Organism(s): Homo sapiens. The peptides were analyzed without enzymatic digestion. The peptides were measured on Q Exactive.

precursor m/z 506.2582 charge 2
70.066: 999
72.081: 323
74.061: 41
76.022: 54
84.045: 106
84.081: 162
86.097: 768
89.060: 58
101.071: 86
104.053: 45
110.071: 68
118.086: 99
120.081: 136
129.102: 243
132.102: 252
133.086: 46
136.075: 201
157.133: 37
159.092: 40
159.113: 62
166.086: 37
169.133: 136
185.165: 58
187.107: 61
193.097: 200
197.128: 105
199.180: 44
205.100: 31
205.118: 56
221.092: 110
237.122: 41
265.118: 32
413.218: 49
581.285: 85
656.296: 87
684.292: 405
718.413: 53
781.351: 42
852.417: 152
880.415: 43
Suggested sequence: RYFGGCPVI
Chance of being right: 0.99
PTMs: none
Chemical formula: C47H70N12O11S
Calculated monoisotopic mass: 1010.5008 Da
Matched intensity: 66%
Bond coverage: 4 of 8
Protein match: ATP-dependent RNA helicase DHX30 (DHX30, Q7L2E3)
Taxon: Homo sapiens
Observed mass: 1010.502 Da
Order not shown by the fragments: R1-G5
Fragment annotation:
imm(P)	70.07
imm(V)	72.08
imm(L/I)	86.10
imm(F)	120.08
y1	132.10
imm(Y)	136.08
internal PV-CO	169.13
internal PV	197.13
b5	581.29
a6	656.30
b6	684.29
b7	781.35
a8	852.42
b8	880.42